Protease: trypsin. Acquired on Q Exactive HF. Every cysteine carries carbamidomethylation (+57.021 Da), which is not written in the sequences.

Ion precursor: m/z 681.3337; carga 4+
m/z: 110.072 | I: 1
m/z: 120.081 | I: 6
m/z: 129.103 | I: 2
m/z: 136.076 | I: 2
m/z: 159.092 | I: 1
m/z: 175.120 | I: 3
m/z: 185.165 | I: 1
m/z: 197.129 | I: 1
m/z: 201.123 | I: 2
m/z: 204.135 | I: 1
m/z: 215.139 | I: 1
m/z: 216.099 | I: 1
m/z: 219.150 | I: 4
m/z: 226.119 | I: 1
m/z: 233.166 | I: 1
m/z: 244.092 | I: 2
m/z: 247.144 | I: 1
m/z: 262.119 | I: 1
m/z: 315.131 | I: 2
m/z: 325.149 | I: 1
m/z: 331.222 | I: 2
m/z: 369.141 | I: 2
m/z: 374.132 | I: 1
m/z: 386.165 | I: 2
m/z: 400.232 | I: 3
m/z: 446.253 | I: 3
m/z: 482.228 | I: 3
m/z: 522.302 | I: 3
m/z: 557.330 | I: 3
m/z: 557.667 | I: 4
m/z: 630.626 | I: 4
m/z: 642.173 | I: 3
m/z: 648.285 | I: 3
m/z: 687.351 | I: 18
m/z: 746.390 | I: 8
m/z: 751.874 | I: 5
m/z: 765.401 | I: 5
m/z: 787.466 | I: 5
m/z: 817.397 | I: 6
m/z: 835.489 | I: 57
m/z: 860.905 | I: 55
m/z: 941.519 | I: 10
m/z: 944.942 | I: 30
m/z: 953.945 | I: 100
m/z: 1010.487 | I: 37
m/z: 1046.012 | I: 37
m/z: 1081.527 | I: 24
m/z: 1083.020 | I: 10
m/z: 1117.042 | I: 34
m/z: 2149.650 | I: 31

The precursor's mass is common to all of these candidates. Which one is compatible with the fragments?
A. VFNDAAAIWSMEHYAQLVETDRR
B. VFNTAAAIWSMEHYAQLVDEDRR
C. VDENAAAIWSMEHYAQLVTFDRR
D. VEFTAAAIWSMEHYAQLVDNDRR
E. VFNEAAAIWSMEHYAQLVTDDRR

VFNEAAAIWSMEHYAQLVTDDRR (E). Matched b and y ions per candidate: 5 for A, 4 for B, 3 for C, 3 for D and 13 for E.

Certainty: 99%
Fragment ions: 953.945 y15++, 860.905 b15++, 1010.487 y16++, 1046.012 y17++, 1117.042 y19++, 944.942 y15-H2O++, 1081.527 b19++, 687.351 y11++, 817.397 y13++, 120.081 imm F, 751.874 y12++, 219.150 a2, 175.120 y1, 446.253 y3, 244.092 internal NE, 315.131 internal NEA, 331.222 y2, 136.076 imm Y, 201.123 internal VT, 216.099 internal NE-CO, 262.119 internal FN, 247.144 b2, 159.092 imm W, 110.072 imm H